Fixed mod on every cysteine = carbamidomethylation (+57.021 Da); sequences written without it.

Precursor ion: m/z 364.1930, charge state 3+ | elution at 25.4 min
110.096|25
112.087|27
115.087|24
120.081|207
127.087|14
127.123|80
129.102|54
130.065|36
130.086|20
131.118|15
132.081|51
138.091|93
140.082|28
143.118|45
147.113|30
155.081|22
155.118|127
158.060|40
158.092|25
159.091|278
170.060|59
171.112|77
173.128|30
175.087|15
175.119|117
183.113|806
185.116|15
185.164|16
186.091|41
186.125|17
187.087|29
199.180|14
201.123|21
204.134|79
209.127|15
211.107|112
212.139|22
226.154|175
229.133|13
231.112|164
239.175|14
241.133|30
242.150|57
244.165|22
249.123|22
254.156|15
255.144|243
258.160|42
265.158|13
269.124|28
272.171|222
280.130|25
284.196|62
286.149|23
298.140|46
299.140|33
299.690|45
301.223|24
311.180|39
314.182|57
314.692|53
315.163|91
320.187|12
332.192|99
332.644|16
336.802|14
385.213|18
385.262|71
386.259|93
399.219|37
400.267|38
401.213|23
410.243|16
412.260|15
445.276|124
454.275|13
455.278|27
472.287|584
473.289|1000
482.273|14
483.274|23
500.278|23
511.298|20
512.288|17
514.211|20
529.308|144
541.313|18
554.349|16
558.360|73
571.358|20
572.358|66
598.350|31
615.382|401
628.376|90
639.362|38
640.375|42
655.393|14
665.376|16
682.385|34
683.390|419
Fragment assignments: 147.113 y1, 244.165 y2, 400.267 y3, 529.308 y4, 265.158 y4²⁺, 628.376 y5, 314.692 y5²⁺, 129.102 y1-H2O, 130.086 y1-NH3, 226.154 y2-H2O, 511.298 y4-H2O, 399.219 y6-NH3²⁺, 249.123 a2, 112.087 immonium R-NH3, 120.081 immonium F, 159.091 immonium W
Assignment: EFWVERPK
How sure: probable
Alternative assignments: none
Mods: none; Molecular formula: C52H75N13O13; Precursor error: -3.3 ppm; Explained intensity: 15%; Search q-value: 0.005; Precursor neutral mass: 1089.557 Da; Stretches of unproven order: E1-W3

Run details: Enzymatic digestion was performed using trypsin. Fragment spectra were generated by HCD and measured on Q Exactive.